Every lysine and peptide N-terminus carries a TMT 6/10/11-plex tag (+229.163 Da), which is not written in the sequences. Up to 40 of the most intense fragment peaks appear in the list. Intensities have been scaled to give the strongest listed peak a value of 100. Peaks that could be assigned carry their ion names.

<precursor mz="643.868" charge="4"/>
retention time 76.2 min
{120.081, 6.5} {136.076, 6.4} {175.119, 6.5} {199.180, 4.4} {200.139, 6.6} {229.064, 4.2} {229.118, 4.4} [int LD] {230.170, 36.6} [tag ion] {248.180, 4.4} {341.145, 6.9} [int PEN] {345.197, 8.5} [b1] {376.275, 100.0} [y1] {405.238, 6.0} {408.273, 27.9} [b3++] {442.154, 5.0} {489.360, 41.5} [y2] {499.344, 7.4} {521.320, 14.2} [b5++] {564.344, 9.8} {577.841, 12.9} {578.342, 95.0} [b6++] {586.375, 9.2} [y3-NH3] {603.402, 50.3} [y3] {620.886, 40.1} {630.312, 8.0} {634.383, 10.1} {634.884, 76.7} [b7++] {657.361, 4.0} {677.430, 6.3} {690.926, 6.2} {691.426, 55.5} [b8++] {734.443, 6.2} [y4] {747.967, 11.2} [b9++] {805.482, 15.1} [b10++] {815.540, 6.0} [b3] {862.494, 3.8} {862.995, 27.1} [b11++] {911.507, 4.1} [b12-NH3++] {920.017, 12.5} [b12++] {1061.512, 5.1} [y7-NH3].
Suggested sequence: DLKPENILLDDNMNIK
Match probability: 99%
Modifications: only the fixed ones | Calculated monoisotopic mass: 2571.4551 Da | Cleavages seen: 13 of 15 | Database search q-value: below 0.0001 | Source protein: phosphorylase kinase (PHKG1, A0A9L0QY46) | Protein positions: 150-165 | Protein's organism: Equus caballus | Precursor neutral mass: 2571.443 Da

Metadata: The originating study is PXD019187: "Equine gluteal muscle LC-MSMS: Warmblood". The biological material was derived from Equus caballus. Experimental condition: strain: Warmblood; material: gluteus medius muscle; mixed groups: myofibrillar myopathy and control horses in one TMT10 set; extract: RIPA buffer protein extract, tryptic peptides. Digestion of the proteins employed trypsin. Instrument used: Q Exactive HF.